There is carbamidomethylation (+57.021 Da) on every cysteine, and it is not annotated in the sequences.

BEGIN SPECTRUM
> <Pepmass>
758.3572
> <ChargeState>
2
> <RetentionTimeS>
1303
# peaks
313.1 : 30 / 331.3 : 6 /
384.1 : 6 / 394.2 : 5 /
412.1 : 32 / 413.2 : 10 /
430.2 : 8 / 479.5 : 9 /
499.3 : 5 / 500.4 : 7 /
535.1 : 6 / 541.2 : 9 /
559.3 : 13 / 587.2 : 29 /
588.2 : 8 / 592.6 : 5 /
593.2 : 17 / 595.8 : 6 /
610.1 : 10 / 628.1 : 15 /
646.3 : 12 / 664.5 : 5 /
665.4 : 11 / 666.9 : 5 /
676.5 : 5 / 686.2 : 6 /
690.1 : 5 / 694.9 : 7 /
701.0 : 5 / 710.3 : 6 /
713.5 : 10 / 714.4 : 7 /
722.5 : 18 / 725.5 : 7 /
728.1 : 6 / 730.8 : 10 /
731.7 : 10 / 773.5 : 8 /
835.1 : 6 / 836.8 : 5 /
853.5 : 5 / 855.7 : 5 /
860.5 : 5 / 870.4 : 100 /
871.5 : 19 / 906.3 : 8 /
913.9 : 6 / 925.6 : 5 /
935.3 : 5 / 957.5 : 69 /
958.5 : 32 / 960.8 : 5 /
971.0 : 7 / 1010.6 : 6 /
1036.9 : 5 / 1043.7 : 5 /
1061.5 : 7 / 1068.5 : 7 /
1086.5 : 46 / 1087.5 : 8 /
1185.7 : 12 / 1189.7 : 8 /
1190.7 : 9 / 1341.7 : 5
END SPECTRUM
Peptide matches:
#1 [Formyl]-SAGSVESPSVSSTHR | good
PTMs: formylation on the N-terminus; Chemical formula: C60H98N20O26; Mass error: +2.5 ppm; Explained intensity: 67%; Protein: Insulin-like growth factor-binding protein 3 (IGFBP3, P17936); Measured neutral mass: 1514.700 Da; Residues whose order the peaks leave open: G3-S4, T13-H14
Fragment matches:
  413.2 y3
  500.4 y4
  587.2 y5
  686.2 y6
  773.5 y7
  870.4 y8
  957.5 y9
  479.5 y9^2+
  1086.5 y10
  1185.7 y11
  593.2 y11^2+
  665.4 y13^2+
  701.0 y14^2+
  430.2 b5
  559.3 b6
  646.3 b7
  1341.7 b14
  853.5 y8-17
  1068.5 y10-18
  313.1 b4-18
  412.1 b5-18
  541.2 b6-18
  588.2 y5 13C
  871.5 y8 13C
  958.5 y9 13C
  1087.5 y10 13C

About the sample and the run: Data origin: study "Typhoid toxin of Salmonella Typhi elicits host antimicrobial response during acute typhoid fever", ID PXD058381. The sample was prepared from Homo sapiens. Experimental condition: material: blood plasma, immunodepleted of 14 abundant proteins. Protease for the digest: trypsin. Instrument: LTQ Orbitrap Elite (fragmentation by CID). Expect fragment mass errors of up to 0.5 m/z.